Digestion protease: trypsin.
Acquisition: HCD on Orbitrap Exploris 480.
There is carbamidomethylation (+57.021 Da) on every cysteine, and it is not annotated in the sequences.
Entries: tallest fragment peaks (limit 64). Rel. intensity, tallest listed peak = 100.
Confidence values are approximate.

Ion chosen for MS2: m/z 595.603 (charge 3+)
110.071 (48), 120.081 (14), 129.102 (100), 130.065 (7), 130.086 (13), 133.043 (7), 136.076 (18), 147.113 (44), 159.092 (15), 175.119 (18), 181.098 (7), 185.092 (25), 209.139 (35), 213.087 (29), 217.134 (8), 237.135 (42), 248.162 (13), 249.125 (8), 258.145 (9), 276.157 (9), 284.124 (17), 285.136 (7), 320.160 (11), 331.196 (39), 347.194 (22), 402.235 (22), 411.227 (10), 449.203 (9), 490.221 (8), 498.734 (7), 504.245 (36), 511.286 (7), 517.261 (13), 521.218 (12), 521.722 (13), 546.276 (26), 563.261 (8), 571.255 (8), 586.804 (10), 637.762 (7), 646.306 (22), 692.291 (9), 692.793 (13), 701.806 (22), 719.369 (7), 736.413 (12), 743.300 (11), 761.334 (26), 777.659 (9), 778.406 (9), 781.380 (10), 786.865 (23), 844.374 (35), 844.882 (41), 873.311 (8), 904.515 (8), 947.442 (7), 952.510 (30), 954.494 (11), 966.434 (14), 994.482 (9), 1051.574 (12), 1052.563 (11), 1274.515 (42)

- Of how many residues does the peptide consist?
  16 residues.

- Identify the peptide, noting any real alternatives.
  PDAVKPDDWDEDAPSK, probability 99%

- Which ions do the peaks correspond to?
  129.102: y(1)-H2O
130.086: y(1)-NH3
147.113: y(1)
159.092: W immonium
185.092: a(2)
213.087: b(2)
284.124: b(3)
331.196: y(3)
402.235: y(4)
511.286: b(5)
517.261: y(5)
637.762: y(11)²⁺
646.306: y(6)
692.291: b(12)²⁺
692.793: b(12)²⁺ 13C
701.806: y(12)²⁺
761.334: y(7)
786.865: y(14)²⁺
844.374: y(15)²⁺
844.882: y(15)²⁺ 13C
1274.515: y(11)

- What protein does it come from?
  Calnexin (Canx, P35564), residues 297 to 312.

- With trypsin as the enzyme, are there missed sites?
  Count: 0.

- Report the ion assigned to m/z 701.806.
  m/z 701.806 is identified as y(12)²⁺, representing the last 12 residues (KPDDWDEDAPSK), charge 2+.

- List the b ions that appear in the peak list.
  b2, b3, b5 and b12.